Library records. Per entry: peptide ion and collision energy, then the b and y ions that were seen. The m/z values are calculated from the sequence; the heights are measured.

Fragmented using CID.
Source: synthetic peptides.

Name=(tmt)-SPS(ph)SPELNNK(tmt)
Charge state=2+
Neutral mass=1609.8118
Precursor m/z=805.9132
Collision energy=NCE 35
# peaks
317.202, 63 [b1]; 376.276, 20 [y1]; 414.255, 11 [b2]; 490.319, 6 [y2]
581.253, 7 [b3]; 599.289, 30 [y8^2]; 604.362, 15 [y3]; 647.816, 12 [y9^2]
668.285, 14 [b4]; 717.446, 46 [y4]; 765.338, 45 [b5]; 846.488, 8 [y5]
894.381, 10 [b6]; 943.541, 70 [y6]; 1007.465, 11 [b7]; 1030.573, 100 [y7]
1121.508, 5 [b8]; 1197.571, 44 [y8]; 1235.551, 4 [b9]; 1294.624, 33 [y9]

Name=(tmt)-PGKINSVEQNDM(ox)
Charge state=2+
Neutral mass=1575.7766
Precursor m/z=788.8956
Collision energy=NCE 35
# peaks
281.080, 2 [y2]; 395.123, 8 [y3]; 463.287, 2 [b7^2]; 512.339, 12 [b3]
523.182, 10 [y4]; 527.808, 8 [b8^2]; 591.838, 10 [b9^2]; 597.277, 5 [y10^2]
625.423, 22 [b4]; 648.859, 25 [b10^2]; 652.224, 10 [y5]; 706.373, 100 [b11^2]
739.466, 27 [b5]; 751.293, 2 [y6]; 826.498, 10 [b6]; 838.325, 5 [y7]
925.567, 52 [b7]; 952.368, 8 [y8]; 1054.609, 38 [b8]; 1065.452, 2 [y9]
1182.668, 20 [b9]; 1296.711, 2 [b10]

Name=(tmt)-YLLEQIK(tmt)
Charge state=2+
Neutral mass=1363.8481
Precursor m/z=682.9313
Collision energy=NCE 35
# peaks
373.734, 10 [y4^2]; 376.276, 78 [y1]; 393.234, 80 [b1]; 430.276, 4 [y5^2]
486.818, 2 [y6^2]; 489.360, 54 [y2]; 506.318, 84 [b2]; 617.418, 84 [y3]
619.402, 82 [b3]; 746.461, 92 [y4]; 748.444, 88 [b4]; 859.545, 100 [y5]
876.503, 76 [b5]; 972.629, 92 [y6]; 989.587, 58 [b6]

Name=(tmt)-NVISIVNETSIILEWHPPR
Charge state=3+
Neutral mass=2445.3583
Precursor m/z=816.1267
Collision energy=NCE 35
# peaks
272.172, 6 [y2]; 344.213, 8 [b1]; 346.685, 8 [y5^2]; 369.224, 100 [y3]
411.206, 2 [y6^2]; 443.282, 8 [b2]; 467.748, 6 [y7^2]; 506.283, 33 [y4]
524.290, 10 [y8^2]; 556.366, 29 [b3]; 580.832, 6 [y9^2]; 624.348, 4 [y10^2]
643.398, 17 [b4]; 674.872, 8 [y11^2]; 692.363, 62 [y5]; 739.394, 12 [y12^2]
756.482, 65 [b5]; 796.415, 15 [y13^2]; 821.405, 15 [y6]; 845.949, 4 [y14^2]
855.550, 48 [b6]; 902.491, 4 [y15^2]; 934.489, 52 [y7]; 946.007, 8 [y16^2]
969.593, 13 [b7]; 1002.549, 8 [y17^2]; 1039.578, 56 [b16^2]; 1047.573, 46 [y8]
1052.083, 6 [y18^2]; 1088.104, 6 [b17^2]; 1098.636, 15 [b8]; 1136.631, 10 [b18^2]
1160.657, 13 [y9]; 1199.683, 8 [b9]; 1247.690, 13 [y10]; 1286.715, 8 [b10]
1348.737, 6 [y11]; 1399.799, 8 [b11]; 1477.780, 4 [y12]; 1512.883, 8 [b12]
1625.968, 4 [b13]; 1755.010, 6 [b14]; 1941.089, 4 [b15]

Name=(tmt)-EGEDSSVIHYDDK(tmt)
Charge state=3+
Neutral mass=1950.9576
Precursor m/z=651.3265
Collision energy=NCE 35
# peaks
359.213, 4 [b1]; 376.276, 28 [y1]; 416.234, 3 [b2]; 453.730, 69 [y5^2]
491.303, 26 [y2]; 510.272, 10 [y6^2]; 545.277, 5 [b3]; 559.806, 3 [y7^2]
592.293, 65 [b9^2]; 603.322, 5 [y8^2]; 606.330, 61 [y3]; 660.304, 23 [b4]
673.825, 18 [b10^2]; 704.351, 4 [y10^2]; 731.338, 20 [b11^2]; 747.336, 4 [b5]
769.393, 100 [y4]; 788.852, 10 [b12^2]; 797.383, 2 [y12^2]; 834.368, 14 [b6]
906.452, 39 [y5]; 933.436, 42 [b7]; 1019.536, 9 [y6]; 1046.520, 66 [b8]